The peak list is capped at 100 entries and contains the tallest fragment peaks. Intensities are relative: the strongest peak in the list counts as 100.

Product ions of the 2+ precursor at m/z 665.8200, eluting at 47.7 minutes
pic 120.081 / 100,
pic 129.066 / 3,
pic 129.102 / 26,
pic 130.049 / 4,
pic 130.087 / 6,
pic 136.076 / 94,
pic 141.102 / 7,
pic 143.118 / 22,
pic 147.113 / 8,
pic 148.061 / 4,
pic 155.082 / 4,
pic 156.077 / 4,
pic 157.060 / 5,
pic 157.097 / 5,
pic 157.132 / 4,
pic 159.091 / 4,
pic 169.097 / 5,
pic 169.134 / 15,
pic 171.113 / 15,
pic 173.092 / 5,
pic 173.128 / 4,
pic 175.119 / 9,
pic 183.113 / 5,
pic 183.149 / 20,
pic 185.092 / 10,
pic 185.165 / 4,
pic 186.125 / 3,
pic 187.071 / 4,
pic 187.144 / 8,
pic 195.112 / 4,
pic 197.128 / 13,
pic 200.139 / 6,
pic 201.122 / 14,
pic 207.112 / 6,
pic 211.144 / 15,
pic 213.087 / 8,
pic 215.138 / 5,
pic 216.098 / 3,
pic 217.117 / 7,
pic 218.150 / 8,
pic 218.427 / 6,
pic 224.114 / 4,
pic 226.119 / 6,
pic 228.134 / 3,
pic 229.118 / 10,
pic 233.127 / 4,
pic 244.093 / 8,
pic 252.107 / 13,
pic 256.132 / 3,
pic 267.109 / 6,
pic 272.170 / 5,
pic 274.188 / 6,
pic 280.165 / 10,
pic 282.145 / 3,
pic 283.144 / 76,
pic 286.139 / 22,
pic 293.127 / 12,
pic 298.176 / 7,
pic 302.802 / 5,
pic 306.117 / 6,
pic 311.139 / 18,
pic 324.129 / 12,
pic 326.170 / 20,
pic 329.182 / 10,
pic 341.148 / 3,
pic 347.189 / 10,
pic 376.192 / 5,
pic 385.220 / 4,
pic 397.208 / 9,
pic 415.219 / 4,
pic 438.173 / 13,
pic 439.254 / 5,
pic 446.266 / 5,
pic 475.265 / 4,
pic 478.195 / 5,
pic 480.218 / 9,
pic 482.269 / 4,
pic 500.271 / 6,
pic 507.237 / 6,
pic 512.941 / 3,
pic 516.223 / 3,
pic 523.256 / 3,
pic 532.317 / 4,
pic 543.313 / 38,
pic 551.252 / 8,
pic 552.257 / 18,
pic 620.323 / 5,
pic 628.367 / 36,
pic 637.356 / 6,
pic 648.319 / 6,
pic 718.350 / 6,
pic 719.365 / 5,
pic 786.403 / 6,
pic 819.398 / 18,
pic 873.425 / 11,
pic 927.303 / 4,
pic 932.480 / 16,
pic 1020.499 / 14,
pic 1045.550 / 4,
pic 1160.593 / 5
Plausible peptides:
1. FYFSNEPVEAK: 0.99
Chemical formula: C63H87N13O19
Theoretical neutral mass: 1329.6241 Da
Matched intensity: 46%
Bond coverage: 8 of 10
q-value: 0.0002
Protein: Conserved lysine-rich protein, putative (NFIA_103820, A1CW92)
Residues: 100-110
Order not shown by the fragments: F1-Y2, N5-E6
Interpreted peaks:
mz,ion
120.08,Imm-F
129.10,y1-H2O+
130.09,y1-NH3+
136.08,Imm-Y
147.11,y1+
200.14,y2-H2O+
201.12,y2-NH3+
218.15,y2+
283.14,a2+
293.13,b2-H2O+
311.14,b2+
326.17,internal EPV
329.18,y3-H2O+
341.15,internal NEP
347.19,y3+
397.21,internal PVEA
446.27,y4+
478.20,internal FSNE
543.31,y5+
786.40,y7+
873.43,y8+
1020.50,y9+

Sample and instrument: Experimental condition: material: conidial surface peptides (trypsin shaving); medium: potato dextrose agar. Digestion enzyme: trypsin. The instrument in this experiment was Q Exactive HF.